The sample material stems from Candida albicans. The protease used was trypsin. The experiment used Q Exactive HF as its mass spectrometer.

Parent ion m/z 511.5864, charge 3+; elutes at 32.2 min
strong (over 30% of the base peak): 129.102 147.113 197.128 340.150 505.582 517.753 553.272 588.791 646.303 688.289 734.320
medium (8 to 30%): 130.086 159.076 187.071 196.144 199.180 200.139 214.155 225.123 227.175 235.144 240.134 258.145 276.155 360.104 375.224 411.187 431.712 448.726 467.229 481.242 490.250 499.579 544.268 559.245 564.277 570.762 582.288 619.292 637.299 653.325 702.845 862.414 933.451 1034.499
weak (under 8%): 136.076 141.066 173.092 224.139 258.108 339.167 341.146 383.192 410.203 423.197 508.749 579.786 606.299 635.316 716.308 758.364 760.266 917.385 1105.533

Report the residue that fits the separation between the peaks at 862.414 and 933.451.
Gap of 71.037 observed, consistent with residue mass 71.037 for alanine (A).

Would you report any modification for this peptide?
No modifications to list.

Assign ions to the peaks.
precursor-H2O(3+) 505.582
y12(2+) 646.303
y1-H2O 129.102
y6 734.320
y9(2+) 517.753
y11(2+) 588.791
b3-NH3 340.150
y10(2+) 553.272
y1 147.113
y7 862.414
y3 375.224
y8 933.451
a2 214.155
b2-NH3 225.123
y1-NH3 130.086
b11-H2O(2+) 570.762
y8(2+) 467.229
y2-H2O 258.145
y12-H2O(2+) 637.299
y7(2+) 431.712
b4-NH3 411.187
y5 619.292
y9 1034.499
y10-H2O(2+) 544.268
b5-H2O 481.242
b7-H2O 653.325
internal-DA 187.071
y2 276.155
internal-DA-CO 159.076
y13(2+) 702.845
y4 490.250
b9-H2O(2+) 448.726
b6-H2O 582.288
internal-DED 360.104
internal-AK 200.139
b2-H2O 224.139
internal-DAA 258.108
y7-NH3(2+) 423.197
b3-H2O 339.167
internal-AT 173.092
b4-H2O 410.203
y11-H2O(2+) 579.786
y9-H2O(2+) 508.749
y6-H2O 716.308
y10 1105.533

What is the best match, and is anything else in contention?
QLDAATAKDEDVEK - high, 99%

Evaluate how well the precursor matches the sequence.
Compared with the calculated m/z (511.5861), the error amounts to +0.5 ppm.

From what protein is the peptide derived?
Transaldolase (TAL1, Q5A017), residues 264 to 277.

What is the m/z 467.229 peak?
The ion at m/z 467.229 is y8(2+), corresponding to the last 8 residues (AKDEDVEK), charge 2+.

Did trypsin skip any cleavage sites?
The missed-cleavage count is 1, with no cut after K8.